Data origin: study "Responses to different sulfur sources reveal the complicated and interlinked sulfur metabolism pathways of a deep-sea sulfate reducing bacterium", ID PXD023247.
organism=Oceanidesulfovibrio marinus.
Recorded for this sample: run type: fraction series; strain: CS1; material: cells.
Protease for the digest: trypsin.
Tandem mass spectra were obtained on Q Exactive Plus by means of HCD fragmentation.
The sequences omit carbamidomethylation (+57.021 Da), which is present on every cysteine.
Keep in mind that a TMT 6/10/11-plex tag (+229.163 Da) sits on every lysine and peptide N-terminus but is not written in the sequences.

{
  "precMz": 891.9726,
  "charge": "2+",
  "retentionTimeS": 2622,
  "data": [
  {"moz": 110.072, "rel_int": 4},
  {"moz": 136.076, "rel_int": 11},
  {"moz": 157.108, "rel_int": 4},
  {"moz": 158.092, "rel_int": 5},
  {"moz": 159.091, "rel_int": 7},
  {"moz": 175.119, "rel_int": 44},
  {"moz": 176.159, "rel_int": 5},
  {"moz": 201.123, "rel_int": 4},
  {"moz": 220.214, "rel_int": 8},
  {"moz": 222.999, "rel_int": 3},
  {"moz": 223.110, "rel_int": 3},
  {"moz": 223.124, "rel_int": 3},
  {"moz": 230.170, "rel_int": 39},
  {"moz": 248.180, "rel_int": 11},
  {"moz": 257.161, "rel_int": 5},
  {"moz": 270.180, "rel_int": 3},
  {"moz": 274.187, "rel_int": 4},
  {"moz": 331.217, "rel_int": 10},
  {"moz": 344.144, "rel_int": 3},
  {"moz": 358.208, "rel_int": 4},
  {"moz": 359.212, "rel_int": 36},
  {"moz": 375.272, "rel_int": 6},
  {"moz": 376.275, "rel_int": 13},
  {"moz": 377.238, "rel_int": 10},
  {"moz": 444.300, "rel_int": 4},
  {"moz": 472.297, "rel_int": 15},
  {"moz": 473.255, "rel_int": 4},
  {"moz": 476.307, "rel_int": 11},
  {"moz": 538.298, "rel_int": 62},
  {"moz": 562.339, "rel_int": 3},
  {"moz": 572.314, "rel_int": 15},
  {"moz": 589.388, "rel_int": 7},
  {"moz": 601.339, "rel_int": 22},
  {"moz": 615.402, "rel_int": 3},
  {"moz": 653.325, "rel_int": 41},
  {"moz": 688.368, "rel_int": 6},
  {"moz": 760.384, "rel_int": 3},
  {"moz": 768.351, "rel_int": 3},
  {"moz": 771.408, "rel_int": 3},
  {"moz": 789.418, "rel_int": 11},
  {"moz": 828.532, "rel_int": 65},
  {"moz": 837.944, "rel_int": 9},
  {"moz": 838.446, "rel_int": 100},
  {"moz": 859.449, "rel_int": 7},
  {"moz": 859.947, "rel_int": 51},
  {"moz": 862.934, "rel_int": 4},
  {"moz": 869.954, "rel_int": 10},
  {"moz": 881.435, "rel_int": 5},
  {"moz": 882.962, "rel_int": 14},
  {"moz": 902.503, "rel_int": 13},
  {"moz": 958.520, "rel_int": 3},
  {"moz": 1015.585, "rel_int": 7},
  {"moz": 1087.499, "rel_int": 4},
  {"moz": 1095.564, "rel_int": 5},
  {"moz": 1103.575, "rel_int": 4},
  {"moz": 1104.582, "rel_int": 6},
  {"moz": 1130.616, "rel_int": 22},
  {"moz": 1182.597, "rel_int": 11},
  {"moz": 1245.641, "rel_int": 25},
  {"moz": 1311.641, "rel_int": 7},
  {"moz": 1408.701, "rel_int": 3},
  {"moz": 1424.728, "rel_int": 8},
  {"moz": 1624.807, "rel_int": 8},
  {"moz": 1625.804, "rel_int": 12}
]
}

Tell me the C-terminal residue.
Arginine (R)

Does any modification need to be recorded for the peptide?
Nope.

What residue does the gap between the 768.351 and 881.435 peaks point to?
Difference 113.084, in line with leucine or isoleucine (L/I) (residue mass 113.084).

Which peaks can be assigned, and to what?
y1 +R at 175.119 | y2 +V at 274.187 | y4 +YT at 538.298 | y5 +D at 653.325 | y6 +D at 768.351 | y7 +L at 881.435 | y9 +TI at 1095.564 | y10 +S at 1182.597 | y11 +E at 1311.641 | y12 +L at 1424.728 | b1 +E at 359.212 | b2 +L at 472.297 | b3 +E at 601.339 | b4 +S at 688.368 | b5 +T at 789.418 | b6 +I at 902.503 | b7 +L at 1015.585 | b8 +D at 1130.616 | b9 +D at 1245.641 | b10 +Y at 1408.701 | y1-H2O at 157.108 | y1-NH3 at 158.092 | y2-NH3 at 257.161 | y3-NH3 at 358.208 | b5-H2O at 771.408 | a1 at 331.217 | a2 at 444.300 | precursor-H2O^2 at 882.962 | int(TV) at 201.123 | int(LDD) at 344.144 | imm Y at 136.076 | intact tag at 230.170

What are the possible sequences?
1. ELESTILDDYTVR (confidence 99%)

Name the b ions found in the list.
b1, b2, b3, b4, b5, b6, b7, b8, b9 and b10.